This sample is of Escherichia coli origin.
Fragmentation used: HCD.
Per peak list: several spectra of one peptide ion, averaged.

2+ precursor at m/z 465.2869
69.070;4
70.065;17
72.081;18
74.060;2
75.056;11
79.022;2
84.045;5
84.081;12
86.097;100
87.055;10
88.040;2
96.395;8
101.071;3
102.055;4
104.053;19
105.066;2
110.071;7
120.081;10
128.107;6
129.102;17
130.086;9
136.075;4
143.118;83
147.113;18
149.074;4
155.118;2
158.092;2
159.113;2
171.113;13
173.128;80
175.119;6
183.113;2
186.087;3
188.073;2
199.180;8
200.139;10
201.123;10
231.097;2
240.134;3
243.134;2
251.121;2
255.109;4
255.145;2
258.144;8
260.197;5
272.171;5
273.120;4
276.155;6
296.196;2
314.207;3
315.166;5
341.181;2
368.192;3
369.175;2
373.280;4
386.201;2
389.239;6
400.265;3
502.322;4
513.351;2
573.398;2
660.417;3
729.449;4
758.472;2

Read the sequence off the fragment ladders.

The precursor has m/z 465.2869 and charge 2+, which gives a neutral mass of 928.559 Da.

y ions: C-terminus first, starting mass water plus a proton (19.018):
y1 147.113: +128.095 = K
y2 276.155: +129.042 = E
y3 389.239: +113.084 = L/I
y4 502.322: +113.083 = L/I
y6 729.449: +227.127 = a gap that fits A + R, or L/I + N, or Q + V (order open)
The gap from the last y ion to the whole peptide (MH+) is 200.12, which corresponds to a gap that fits L/I + S, or T + V (order open)

The b ladder begins at 1.007 (a proton) and is read from the N-terminus:
b2 201.123: +200.116 = a gap that fits L/I + S, or T + V (order open)
b3 315.166: +114.043 = N

b 315.166 plus y 502.322 differs from the neutral mass plus two protons by 113.09 = L/I

Combined: [gap 200.116]NLLLEK. These steps give only the mass of each gap. L stands for leucine or isoleucine, which have the same mass.

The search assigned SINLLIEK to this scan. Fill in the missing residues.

200.116 = SI (calculated 200.116)
Calculated mass 928.559 Da; observed 928.559 Da.

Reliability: 99%
Assigned peaks:
147.11	y1+ +K
276.16	y2+ +E
389.24	y3+ +I
502.32	y4+ +L
729.45	y6+ +NL
201.12	b2+ +SI
315.17	b3+ +N
129.10	y1-H2O+
130.09	y1-NH3+
258.14	y2-H2O+
183.11	b2-H2O+
173.13	a2+
243.13	IE internal
84.05	imm(E-H2O)
84.08	imm(K-NH3)
86.10	imm(L/I)
87.06	imm(N)
102.06	imm(E)